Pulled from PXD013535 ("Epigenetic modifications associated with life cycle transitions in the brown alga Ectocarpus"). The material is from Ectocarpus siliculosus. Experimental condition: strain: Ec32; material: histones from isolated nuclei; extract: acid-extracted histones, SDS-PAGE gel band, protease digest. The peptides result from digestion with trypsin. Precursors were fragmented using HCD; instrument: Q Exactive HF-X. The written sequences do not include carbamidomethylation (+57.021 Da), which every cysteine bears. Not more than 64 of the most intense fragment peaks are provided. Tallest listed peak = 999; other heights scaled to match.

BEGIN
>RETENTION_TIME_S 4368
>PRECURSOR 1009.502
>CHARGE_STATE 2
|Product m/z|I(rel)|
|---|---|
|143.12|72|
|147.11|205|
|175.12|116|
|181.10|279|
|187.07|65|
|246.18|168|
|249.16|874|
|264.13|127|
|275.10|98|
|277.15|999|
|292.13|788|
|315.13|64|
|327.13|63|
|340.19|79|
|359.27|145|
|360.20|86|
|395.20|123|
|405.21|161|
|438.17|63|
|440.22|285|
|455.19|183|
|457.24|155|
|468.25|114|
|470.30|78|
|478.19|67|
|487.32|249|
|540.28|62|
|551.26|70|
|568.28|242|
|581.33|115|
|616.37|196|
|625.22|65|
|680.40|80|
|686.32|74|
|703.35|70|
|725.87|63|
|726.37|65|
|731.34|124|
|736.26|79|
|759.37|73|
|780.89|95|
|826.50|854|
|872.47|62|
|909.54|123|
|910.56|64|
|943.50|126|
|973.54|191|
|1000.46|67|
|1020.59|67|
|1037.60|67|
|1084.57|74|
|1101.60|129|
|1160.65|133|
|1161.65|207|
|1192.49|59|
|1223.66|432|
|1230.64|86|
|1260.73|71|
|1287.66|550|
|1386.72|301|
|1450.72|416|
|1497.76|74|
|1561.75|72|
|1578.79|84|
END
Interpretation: YLYQYGEQM(ox)PLEQLVK
Probability: 99%
PTMs: oxidation on M9 | Elemental formula: C93H140N20O28S | Calculated monoisotopic mass: 2016.9867 Da | Matched intensity: 81% | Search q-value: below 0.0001 | Protein: Proteasome subunit alpha type (Esi_0056_0116, D8LQ20) | Taxon: Ectocarpus siliculosus | Order not shown by the fragments: Y1-L2, P10-L11
Peak identities:
y1 147.11
y2 246.18
y3 359.27
y4 487.32
y5 616.37
y7 826.50
y8 973.54
y9 1101.60
y10 1230.64
y11 1287.66
y12 1450.72
y12^2 725.87
y13 1578.79
b2 277.15
b3 440.22
b4 568.28
b5 731.34
b9 1192.49
y4-NH3 470.30
y8-CH4SO 909.54
y9-CH4SO 1037.60
y9-NH3 1084.57
y11-CH4SO 1223.66
y12-CH4SO 1386.72
y13-NH3 1561.75
y13-H2O^2 780.89
b4-NH3 551.26
a2 249.16
a4 540.28
a5 703.35
int. GE 187.07
int. YQ-CO 264.13
int. YQ 292.13
int. GEQ 315.13
int. PLE 340.19
int. LYQ 405.21
int. YQY 455.19
int. PLEQ 468.25
int. QYGE 478.19
int. PLEQL 581.33
int. PLEQLV 680.40
y12^2 13C 726.37